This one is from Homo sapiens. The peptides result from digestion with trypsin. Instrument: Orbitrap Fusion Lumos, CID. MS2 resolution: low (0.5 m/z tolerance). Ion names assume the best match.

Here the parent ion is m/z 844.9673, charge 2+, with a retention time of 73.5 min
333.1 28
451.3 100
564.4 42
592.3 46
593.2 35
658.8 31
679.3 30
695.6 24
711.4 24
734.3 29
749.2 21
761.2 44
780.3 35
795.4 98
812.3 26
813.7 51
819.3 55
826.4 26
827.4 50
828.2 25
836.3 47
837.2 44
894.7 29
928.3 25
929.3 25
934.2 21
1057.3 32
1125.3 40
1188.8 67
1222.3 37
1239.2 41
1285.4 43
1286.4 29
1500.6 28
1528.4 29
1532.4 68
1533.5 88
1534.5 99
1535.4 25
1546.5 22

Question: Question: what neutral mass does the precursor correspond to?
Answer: Taking the proton mass 1.00728 off the m/z and then multiplying by 2 gives 1687.920 Da.

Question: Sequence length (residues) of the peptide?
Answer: Its length is 9 residues.

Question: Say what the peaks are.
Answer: 451.3 [y1] | 564.4 [y2] | 711.4 [y3] | 928.3 [y5] | 1057.3 [y6] | 1285.4 [y8] | 761.2 [b4] | 1125.3 [b7] | 1286.4 [y8 isotope]

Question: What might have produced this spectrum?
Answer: (+304.21)-VNNEGC(+57.02)FIK(+304.21)
Conf.: 0.99
Next best: none in contention